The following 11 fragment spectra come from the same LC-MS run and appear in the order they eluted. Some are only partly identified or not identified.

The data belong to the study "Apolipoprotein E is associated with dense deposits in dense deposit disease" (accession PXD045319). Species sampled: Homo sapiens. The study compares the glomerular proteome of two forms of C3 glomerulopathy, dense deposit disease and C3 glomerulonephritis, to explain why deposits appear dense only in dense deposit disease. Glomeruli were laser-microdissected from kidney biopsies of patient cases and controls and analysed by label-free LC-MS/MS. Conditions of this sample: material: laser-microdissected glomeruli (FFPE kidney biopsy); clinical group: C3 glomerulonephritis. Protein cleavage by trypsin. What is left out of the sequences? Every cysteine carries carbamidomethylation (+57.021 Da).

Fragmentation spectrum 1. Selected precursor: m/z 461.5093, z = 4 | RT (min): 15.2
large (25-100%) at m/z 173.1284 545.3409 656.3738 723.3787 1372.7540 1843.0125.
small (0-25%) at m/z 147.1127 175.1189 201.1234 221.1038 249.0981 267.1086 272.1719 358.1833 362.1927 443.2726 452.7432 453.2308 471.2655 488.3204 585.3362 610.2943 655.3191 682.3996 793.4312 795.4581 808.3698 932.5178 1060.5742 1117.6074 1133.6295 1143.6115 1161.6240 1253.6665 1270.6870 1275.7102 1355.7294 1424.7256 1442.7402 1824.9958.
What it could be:
1) RGGSLPARHQTHGSLLR (confidence 0.99)
Modified residues: none
Precursor mass error: -0.2 ppm
Bonds covered: 11 of 16
Order not shown by the fragments: R1-S4, A7-R8
Explained peaks:
m/z 175.1189: y1
m/z 488.3204: y4
m/z 545.3409: y5
m/z 682.3996: y6
m/z 1275.7102: y11
m/z 1372.7540: y12
m/z 358.1833: b4
m/z 471.2655: b5
m/z 795.4581: b8
m/z 932.5178: b9
m/z 1060.5742: b10
m/z 1161.6240: b11
m/z 1442.7402: b14
m/z 1143.6115: b11-H2O
m/z 1424.7256: b14-H2O
m/z 443.2726: a5
m/z 1133.6295: a11
m/z 1843.0125: parent

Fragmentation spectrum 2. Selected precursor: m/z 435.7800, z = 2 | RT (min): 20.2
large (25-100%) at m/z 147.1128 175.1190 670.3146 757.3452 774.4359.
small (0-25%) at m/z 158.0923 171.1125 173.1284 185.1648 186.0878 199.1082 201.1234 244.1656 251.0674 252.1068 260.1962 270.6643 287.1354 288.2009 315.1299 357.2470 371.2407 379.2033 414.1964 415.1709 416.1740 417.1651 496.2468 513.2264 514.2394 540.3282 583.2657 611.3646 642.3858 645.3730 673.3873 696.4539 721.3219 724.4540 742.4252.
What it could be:
1) RAALQALK (confidence 0.40)
Explained peaks:
m/z 147.1128: y1
m/z 260.1962: y2
m/z 540.3282: b5
m/z 270.6643: b5++
m/z 611.3646: b6
m/z 724.4540: b7
m/z 696.4539: a7

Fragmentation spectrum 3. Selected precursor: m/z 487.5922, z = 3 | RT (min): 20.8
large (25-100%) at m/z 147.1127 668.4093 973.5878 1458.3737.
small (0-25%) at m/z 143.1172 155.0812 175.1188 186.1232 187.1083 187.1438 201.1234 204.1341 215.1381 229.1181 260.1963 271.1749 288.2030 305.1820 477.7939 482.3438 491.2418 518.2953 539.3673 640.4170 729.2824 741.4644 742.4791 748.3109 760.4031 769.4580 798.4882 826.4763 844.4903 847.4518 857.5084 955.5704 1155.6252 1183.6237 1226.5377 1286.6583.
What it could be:
1) EASSTQDTGKLPVK (confidence 0.60)
Explained peaks:
m/z 147.1127: y1
m/z 742.4791: y7
m/z 857.5084: y8
m/z 1155.6252: y11-H2O
Likely co-fragmented peptide: RVLLGETGK (2+), giving y2 204.1341, y3 305.1820, b4 482.3438, b5 539.3673, b6 668.4093, b7 769.4580, b8 826.4763

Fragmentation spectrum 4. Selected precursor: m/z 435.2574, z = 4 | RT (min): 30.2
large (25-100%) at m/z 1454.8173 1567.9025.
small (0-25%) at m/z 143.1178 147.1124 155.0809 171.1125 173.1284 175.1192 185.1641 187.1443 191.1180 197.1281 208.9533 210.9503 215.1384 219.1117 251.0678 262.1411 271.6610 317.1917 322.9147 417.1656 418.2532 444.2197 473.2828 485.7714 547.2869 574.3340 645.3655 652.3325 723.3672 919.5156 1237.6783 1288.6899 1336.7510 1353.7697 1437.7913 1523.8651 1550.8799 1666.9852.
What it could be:
1) AVITVQRPGRIPTSSR (confidence 0.90)
Modified residues: none
Precursor mass error: -0.3 ppm
Bonds covered: 7 of 15
Order not shown by the fragments: V5-R7, P8-I11, P12-S15
Explained peaks:
m/z 175.1192: y1
m/z 547.2869: y5
m/z 485.7714: y9++
m/z 1353.7697: y12
m/z 1454.8173: y13
m/z 1567.9025: y14
m/z 1666.9852: y15
m/z 171.1125: b2
m/z 1237.6783: y11-NH3
m/z 1336.7510: y12-NH3
m/z 1437.7913: y13-NH3
m/z 1550.8799: y14-NH3
m/z 143.1178: a2
m/z 155.0809: int(PG)
m/z 187.1443: int(IT-CO)
m/z 197.1281: int(IT-H2O)
m/z 215.1384: int(IT)

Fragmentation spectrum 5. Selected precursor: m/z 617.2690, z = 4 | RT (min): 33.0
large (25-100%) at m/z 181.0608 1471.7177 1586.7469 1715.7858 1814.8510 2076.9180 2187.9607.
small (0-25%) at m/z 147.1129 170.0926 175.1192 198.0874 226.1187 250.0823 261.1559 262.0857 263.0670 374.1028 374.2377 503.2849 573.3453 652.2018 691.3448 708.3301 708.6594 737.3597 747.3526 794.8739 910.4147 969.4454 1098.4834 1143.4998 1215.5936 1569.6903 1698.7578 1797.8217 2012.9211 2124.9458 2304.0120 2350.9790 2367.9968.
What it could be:
1) NM[+15.9949]QDM[+15.9949]VEDYRNKYEDEINK (confidence 0.99)
Modified residues: oxidation on M2 and oxidation on M5
Precursor mass error: -0.2 ppm
Bonds covered: 12 of 18
Order not shown by the fragments: N1-M2, D4-M5, Y9-K12, E14-D15
Explained peaks:
m/z 147.1129: y1
m/z 261.1559: y2
m/z 374.2377: y3
m/z 503.2849: y4
m/z 747.3526: y6
m/z 910.4147: y7
m/z 1471.7177: y11
m/z 1586.7469: y12
m/z 1715.7858: y13
m/z 1814.8510: y14
m/z 2076.9180: y16
m/z 262.0857: b2
m/z 652.2018: b5
m/z 1698.7578: y13-NH3
m/z 1797.8217: y14-NH3
m/z 2012.9211: y16-CH4SO
m/z 2187.9607: y17-NH3
m/z 198.0874: b2-CH4SO

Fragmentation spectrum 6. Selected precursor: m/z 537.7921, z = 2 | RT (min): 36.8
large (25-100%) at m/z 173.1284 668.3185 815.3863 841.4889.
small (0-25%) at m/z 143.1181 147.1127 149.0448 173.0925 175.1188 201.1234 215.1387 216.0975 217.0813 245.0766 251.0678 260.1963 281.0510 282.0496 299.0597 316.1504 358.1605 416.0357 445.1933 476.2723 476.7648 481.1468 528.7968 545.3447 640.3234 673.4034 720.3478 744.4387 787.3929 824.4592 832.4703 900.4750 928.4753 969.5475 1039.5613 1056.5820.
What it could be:
1) RDMPPAFIK (confidence 0.90)
Modified residues: none
Precursor mass error: +0.4 ppm
Bonds covered: 3 of 8
Order not shown by the fragments: R1-A6
Explained peaks:
m/z 147.1127: y1
m/z 260.1963: y2
m/z 668.3185: b6
m/z 815.3863: b7
m/z 928.4753: b8
m/z 640.3234: a6
m/z 787.3929: a7
m/z 900.4750: a8
Likely co-fragmented peptide: SLDEISQPAQELKR (3+), giving y1 175.1188, b2 201.1234, b3 316.1504, b4 445.1933, y5 673.4034, y6 744.4387, y7 841.4889, y8 969.5475, y9 1056.5820

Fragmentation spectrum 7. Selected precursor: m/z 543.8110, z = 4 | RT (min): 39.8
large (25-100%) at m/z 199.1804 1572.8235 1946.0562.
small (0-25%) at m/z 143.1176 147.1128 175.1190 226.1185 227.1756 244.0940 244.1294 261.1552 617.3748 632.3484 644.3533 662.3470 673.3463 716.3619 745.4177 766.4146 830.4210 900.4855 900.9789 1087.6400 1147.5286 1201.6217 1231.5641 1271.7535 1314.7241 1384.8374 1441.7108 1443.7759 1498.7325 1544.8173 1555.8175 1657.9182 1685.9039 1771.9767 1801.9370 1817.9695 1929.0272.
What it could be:
1) IIPRHLQLAIRNDEELNK (confidence 0.90)
Modified residues: none
Precursor mass error: -1.2 ppm
Bonds covered: 4 of 17
Order not shown by the fragments: P3-L8, A9-L16
Explained peaks:
m/z 147.1128: y1
m/z 261.1552: y2
m/z 1201.6217: y10
m/z 1946.0562: y16
m/z 227.1756: b2
m/z 244.1294: y2-NH3
m/z 1929.0272: y16-NH3
m/z 199.1804: a2

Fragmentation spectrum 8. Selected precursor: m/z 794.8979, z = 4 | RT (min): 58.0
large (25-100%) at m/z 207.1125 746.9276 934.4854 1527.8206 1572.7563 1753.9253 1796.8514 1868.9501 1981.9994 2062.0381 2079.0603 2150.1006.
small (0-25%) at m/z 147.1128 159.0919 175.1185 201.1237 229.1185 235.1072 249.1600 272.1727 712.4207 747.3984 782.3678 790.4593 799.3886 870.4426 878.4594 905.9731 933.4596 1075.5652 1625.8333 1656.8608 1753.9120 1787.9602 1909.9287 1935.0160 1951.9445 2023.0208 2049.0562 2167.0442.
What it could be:
1) IDAAQNWLADPNGGPEGEEQIRGALAEARK (confidence 0.90)
Modified residues: none
Precursor mass error: -0.7 ppm
Bonds covered: 9 of 29
Order not shown by the fragments: I1-D2, A3-D10, G17-R29
Explained peaks:
m/z 147.1128: y1
m/z 1527.8206: y14
m/z 1656.8608: y15
m/z 1753.9253: y16
m/z 905.9731: y17++
m/z 934.4854: y18++
m/z 1981.9994: y19
m/z 2079.0603: y20
m/z 229.1185: b2
m/z 2062.0381: y20-NH3
m/z 201.1237: a2
m/z 159.0919: imm(W)

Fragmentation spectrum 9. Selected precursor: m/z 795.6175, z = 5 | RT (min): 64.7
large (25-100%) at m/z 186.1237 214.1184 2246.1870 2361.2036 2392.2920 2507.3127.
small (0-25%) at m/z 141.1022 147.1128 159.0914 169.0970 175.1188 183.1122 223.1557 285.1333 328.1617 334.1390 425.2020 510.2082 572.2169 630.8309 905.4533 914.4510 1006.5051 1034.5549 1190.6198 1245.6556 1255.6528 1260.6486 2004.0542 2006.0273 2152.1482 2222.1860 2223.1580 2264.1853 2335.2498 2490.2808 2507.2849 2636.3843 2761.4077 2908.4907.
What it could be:
1) NVNVQNFHISWKDGLAFNALIHRHRPELIEYDK (confidence 0.90)
Modified residues: none
Precursor mass error: +0.3 ppm
Bonds covered: 11 of 32
Order not shown by the fragments: N1-V2, V4-I9, S10-K12, A16-F17, N18-R25, P26-E30, Y31-D32
Explained peaks:
m/z 147.1128: y1
m/z 425.2020: y3
m/z 1006.5051: y8
m/z 2004.0542: y16
m/z 2222.1860: y18
m/z 2335.2498: y19
m/z 2392.2920: y20
m/z 2507.3127: y21
m/z 2908.4907: y24
m/z 214.1184: b2
m/z 328.1617: b3
m/z 2490.2808: y21-NH3
m/z 1245.6556: y21-NH3++
m/z 186.1237: a2
m/z 285.1333: int(FH)
m/z 159.0914: imm(W)

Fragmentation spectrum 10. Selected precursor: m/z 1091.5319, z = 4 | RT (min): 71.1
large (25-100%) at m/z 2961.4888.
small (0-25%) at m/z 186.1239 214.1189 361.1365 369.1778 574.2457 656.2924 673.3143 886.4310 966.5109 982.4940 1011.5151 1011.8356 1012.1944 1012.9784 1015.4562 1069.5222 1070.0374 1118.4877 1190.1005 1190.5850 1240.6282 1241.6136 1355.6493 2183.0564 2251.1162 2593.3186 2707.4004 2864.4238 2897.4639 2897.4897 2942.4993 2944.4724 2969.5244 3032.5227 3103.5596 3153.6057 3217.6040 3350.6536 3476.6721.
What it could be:
1) NVSTGDVNVEMNAAPGVDLTQLLNNM[+15.9949]RSQYEQLAEQNRK (confidence 0.90)
Modified residues: oxidation on M26
Precursor mass error: +0.4 ppm
Bonds covered: 16 of 38
Order not shown by the fragments: N1-V2, S3-D6, N8-V9, G16-D18, N24-K39
Explained peaks:
m/z 1012.9784: y16++
m/z 1069.5222: y17++
m/z 2251.1162: y18
m/z 1190.1005: y19++
m/z 1240.6282: y20++
m/z 2593.3186: y21
m/z 2864.4238: y24
m/z 2961.4888: y25
m/z 3032.5227: y26
m/z 1011.5151: y26+++
m/z 3103.5596: y27
m/z 3217.6040: y28
m/z 214.1189: b2
m/z 574.2457: b6
m/z 673.3143: b7
m/z 886.4310: b9
m/z 1015.4562: b10
m/z 2897.4897: y25-CH4SO
m/z 2944.4724: y25-NH3
m/z 3153.6057: y28-CH4SO
m/z 656.2924: b7-NH3
m/z 186.1239: a2
m/z 361.1365: int(STGD)
m/z 369.1778: int(PGVD)

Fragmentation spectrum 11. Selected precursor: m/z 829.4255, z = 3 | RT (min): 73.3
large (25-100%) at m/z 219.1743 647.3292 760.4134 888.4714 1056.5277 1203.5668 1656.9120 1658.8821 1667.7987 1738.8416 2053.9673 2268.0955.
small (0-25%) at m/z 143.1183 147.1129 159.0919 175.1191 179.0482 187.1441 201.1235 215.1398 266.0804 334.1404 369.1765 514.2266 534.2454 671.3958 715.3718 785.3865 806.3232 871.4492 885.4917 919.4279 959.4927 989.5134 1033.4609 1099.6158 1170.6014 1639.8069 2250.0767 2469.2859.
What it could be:
1) KGTELWLGVDALGLNIYEHDDK (confidence 0.90)
Modified residues: none
Precursor mass error: +2.3 ppm
Bonds covered: 9 of 21
Order not shown by the fragments: K1-W6, L7-G8, V9-A11, G13-L14, Y17-E18, H19-D21
Explained peaks:
m/z 147.1129: y1
m/z 514.2266: y4
m/z 806.3232: y6
m/z 919.4279: y7
m/z 1033.4609: y8
m/z 1203.5668: y10
m/z 715.3718: b6
m/z 885.4917: b8
m/z 1170.6014: b11
m/z 159.0919: imm(W)